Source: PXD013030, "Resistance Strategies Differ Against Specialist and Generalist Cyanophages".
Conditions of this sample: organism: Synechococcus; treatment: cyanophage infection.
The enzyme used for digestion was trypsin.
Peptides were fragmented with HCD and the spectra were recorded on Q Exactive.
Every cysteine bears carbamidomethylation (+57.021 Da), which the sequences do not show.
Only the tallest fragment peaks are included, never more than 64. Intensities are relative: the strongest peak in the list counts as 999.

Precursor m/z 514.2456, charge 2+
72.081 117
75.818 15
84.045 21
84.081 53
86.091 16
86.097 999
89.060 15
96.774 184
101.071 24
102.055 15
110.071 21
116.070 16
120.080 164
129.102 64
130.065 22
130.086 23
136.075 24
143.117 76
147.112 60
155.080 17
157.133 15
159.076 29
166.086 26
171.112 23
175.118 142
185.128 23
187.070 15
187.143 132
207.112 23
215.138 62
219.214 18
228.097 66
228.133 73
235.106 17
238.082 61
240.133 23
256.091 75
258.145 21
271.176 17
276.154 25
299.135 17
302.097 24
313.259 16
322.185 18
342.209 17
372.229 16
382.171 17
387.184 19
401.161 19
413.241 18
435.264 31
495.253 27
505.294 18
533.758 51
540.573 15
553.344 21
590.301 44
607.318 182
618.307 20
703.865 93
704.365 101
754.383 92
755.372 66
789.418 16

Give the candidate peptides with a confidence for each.
[Acetyl]-GSSFGDLFR (confidence 99%)

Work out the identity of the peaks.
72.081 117 ?
75.818 15 ?
84.045 21 ?
84.081 53 ?
86.091 16 ?
86.097 999 L/I immonium
89.060 15 ?
96.774 184 ?
101.071 24 ?
102.055 15 ?
110.071 21 ?
116.070 16 ?
120.080 164 F immonium
129.102 64 ?
130.065 22 ?
130.086 23 ?
136.075 24 ?
143.117 76 ?
147.112 60 ?
155.080 17 ?
157.133 15 ?
159.076 29 a2
166.086 26 ?
171.112 23 ?
175.118 142 y1
185.128 23 ?
187.070 15 b2
187.143 132 ?
207.112 23 int SF-CO
215.138 62 ?
219.214 18 ?
228.097 66 ?
228.133 73 ?
235.106 17 int SF
238.082 61 ?
240.133 23 ?
256.091 75 b3-H2O
258.145 21 ?
271.176 17 ?
276.154 25 ?
299.135 17 ?
302.097 24 ?
313.259 16 ?
322.185 18 y2
342.209 17 ?
372.229 16 ?
382.171 17 ?
387.184 19 ?
401.161 19 ?
413.241 18 ?
435.264 31 y3
495.253 27 ?
505.294 18 ?
533.758 51 ?
540.573 15 ?
553.344 21 ?
590.301 44 ?
607.318 182 y5
618.307 20 ?
703.865 93 ?
704.365 101 ?
754.383 92 y6
755.372 66 ?
789.418 16 ?